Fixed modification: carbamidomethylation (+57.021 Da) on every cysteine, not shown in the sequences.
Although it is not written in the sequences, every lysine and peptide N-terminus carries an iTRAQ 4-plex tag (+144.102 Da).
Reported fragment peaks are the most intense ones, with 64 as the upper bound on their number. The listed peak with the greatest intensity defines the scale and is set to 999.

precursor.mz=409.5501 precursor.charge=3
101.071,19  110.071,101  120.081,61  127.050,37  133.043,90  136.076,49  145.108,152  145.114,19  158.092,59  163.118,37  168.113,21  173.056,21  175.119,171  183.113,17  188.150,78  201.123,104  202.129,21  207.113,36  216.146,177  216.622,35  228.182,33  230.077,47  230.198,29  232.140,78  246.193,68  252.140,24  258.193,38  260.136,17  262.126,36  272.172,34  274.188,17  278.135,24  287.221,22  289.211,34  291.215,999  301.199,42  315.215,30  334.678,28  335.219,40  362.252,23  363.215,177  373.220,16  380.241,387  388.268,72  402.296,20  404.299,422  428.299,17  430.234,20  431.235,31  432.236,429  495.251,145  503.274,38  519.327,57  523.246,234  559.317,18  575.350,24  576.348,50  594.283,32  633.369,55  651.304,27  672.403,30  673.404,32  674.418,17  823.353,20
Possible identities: {"AFCAGGDIK": "90%"}
Theoretical neutral mass: 1225.6369 Da
Precursor error: -6.8 ppm
Share of listed intensity explained: 55%
Bonds covered: 8 of 8
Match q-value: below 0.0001
Order taken from the database: none
Explained peaks: imm(F) 120.08, imm(C(cam)) 133.04, cleaved tag 145.11, GD internal 173.06, a1+ 188.15, b1+ 216.15, GGD internal 230.08, y1-NH3+ 274.19, y1+ 291.22, a2+ 335.22, b2+ 363.22, y2+ 404.30, a3+ 495.25, y3+ 519.33, b3+ 523.25, y4-NH3+ 559.32, y4+ 576.35, b4+ 594.28, y5+ 633.37, b5+ 651.30, b7+ 823.35

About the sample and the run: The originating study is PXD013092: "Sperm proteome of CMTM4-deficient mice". Taxonomy: Mus musculus. Recorded for this sample: material: sperm; itraq mix: Cmtm4 knockout and wild type. Proteins were cut into peptides with trypsin. The data come from Q Exactive.